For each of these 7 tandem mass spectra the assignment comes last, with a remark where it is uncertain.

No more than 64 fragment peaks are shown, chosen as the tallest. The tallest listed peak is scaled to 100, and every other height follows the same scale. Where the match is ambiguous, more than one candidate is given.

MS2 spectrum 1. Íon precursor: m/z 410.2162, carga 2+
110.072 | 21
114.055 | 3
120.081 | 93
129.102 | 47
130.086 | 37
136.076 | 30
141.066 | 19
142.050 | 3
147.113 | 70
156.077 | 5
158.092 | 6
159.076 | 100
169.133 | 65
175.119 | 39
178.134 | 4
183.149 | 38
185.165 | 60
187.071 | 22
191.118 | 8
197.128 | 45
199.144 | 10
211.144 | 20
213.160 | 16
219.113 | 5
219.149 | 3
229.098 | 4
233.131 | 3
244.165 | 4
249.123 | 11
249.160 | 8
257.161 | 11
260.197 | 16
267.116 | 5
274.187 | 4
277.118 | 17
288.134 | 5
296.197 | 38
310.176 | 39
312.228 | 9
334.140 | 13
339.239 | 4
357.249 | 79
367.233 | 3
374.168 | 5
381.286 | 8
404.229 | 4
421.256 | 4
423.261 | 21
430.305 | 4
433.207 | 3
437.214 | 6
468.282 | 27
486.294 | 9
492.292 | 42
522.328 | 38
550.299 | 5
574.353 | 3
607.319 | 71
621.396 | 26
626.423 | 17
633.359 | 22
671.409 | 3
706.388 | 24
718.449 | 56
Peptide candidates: {"DAFEPIK": "85%"}
Modifications: none; Elemental formula: C38H58N8O12; Precursor mass error: +0.5 ppm; Backbone bonds with an ion: 5 of 6; Order not fixed by the main ion series: D1-A2
Fragment annotation:
- imm F, 120.081
- y1-H2O, 129.102
- y1-NH3, 130.086
- y1, 147.113
- a2, 159.076
- b2, 187.071
- y2, 260.197
- b3, 334.140
- y3-H2O, 339.239
- y3, 357.249
- internal FEP, 374.168
- y4-H2O, 468.282
- y4, 486.294
- y5, 633.359

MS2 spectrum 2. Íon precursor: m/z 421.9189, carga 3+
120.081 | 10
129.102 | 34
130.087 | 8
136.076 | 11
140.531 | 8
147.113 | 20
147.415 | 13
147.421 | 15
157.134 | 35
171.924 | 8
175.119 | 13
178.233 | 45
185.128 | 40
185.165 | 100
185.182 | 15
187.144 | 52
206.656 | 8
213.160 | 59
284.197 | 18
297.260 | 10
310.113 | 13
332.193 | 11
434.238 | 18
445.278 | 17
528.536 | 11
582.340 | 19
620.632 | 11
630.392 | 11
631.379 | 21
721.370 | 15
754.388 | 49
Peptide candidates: unknown

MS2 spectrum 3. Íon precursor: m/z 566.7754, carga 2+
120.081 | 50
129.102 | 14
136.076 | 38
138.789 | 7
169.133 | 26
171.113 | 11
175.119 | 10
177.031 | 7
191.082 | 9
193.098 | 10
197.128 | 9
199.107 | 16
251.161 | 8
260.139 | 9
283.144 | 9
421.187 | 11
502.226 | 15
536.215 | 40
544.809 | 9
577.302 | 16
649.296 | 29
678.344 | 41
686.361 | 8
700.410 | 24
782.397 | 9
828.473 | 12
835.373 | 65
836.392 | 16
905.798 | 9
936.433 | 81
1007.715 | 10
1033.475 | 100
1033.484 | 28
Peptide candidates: {"VPTWLDC[+57.0215]NK": "98%"}
Modifications: carbamidomethylation on C7; Elemental formula: C50H77N13O15S; Precursor mass error: -1.8 ppm; Backbone bonds with an ion: 6 of 8; Species: Trichoplusia ni; Order not fixed by the main ion series: C7-K9
Fragment annotation:
- y1-H2O, 129.102
- a2, 169.133
- internal PT-CO, 171.113
- b2, 197.128
- internal PT, 199.107
- y3, 421.187
- y4, 536.215
- y5, 649.296
- y6, 835.373
- y7, 936.433
- y8, 1033.475

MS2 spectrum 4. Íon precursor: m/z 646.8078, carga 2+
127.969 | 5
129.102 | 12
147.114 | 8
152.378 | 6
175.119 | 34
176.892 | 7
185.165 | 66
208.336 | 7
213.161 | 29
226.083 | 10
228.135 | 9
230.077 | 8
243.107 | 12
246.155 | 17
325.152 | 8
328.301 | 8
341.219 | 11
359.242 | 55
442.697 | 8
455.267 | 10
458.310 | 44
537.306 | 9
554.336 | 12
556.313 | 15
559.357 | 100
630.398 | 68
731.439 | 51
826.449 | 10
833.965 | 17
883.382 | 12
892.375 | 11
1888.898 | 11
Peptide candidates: unidentified

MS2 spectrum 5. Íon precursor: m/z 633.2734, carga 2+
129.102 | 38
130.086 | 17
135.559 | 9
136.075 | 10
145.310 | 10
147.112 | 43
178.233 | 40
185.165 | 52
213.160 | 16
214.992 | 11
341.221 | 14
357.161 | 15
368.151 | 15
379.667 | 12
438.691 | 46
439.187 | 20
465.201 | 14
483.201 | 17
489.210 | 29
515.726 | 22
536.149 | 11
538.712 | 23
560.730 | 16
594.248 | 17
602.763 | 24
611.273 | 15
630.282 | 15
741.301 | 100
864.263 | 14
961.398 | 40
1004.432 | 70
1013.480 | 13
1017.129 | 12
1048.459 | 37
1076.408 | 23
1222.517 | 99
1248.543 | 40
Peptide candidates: unknown

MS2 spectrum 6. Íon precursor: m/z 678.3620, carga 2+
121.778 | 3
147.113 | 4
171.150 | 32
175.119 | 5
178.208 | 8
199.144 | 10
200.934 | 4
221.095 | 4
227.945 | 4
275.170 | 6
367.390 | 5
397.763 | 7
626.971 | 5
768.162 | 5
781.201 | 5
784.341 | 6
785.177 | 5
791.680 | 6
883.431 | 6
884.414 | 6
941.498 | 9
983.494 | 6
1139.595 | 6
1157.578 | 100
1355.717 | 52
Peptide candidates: {"VVSESTHELVQK": "65%"}
Fragment annotation:
- y1, 147.113
- a2, 171.150
- b2, 199.144
- y2, 275.170
- y8, 941.498
- y10, 1157.578
- p, 1355.717

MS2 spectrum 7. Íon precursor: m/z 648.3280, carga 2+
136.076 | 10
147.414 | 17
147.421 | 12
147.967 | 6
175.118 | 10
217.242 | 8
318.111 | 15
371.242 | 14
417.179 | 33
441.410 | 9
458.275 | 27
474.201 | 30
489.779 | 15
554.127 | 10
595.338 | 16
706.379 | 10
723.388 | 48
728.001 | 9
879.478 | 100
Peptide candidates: no confident match

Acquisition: The study's record names Spodoptera frugiperda and Trichoplusia ni. Cleavage enzyme: trypsin. Processing: isotope clusters collapsed and converted to charge 1; other peaks left as measured.